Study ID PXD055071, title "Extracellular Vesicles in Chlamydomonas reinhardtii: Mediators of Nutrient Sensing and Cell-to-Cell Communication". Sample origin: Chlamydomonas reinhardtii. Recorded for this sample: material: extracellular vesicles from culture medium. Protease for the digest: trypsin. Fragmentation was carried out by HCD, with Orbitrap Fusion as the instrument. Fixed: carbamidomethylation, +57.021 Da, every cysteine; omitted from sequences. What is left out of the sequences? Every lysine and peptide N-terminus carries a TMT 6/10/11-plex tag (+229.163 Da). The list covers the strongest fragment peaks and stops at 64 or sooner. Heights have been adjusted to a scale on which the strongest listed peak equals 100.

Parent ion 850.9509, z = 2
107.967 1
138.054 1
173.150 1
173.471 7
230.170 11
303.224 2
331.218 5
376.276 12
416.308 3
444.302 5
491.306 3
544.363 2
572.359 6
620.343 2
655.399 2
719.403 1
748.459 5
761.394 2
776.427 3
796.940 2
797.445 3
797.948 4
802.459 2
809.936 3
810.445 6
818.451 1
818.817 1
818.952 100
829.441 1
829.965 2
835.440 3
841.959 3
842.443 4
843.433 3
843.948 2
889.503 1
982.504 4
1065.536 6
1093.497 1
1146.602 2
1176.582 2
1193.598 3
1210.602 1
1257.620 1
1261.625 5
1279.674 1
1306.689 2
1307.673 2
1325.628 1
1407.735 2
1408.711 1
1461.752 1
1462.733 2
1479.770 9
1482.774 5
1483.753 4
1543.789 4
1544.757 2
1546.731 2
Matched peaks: 230.170 whole tag | 303.224 a1 | 331.218 b1 | 376.276 y1 | 416.308 a2 | 444.302 b2 | 491.306 y2 | 544.363 a3 | 572.359 b3 | 620.343 y3 | 655.399 b4-CH4SO | 719.403 b4 | 818.952 precursor-CH4SO²⁺ | 835.440 y5 | 841.959 precursor-H2O²⁺ | 842.443 precursor-NH3²⁺ | 889.503 b6-CH4SO | 982.504 y6 | 1146.602 b8-CH4SO | 1193.598 y8-CH4SO | 1210.602 b8 | 1257.620 y8 | 1261.625 b9-CH4SO | 1306.689 y9-CH4SO | 1325.628 b9
Proposed sequence: TIQM[Oxidation]FSQEDK (prob. 99%)
PTMs: oxidation on M4
Error: +0.9 ppm
Cleavage: one end was not made by the enzyme
Order taken from the database: S6-Q7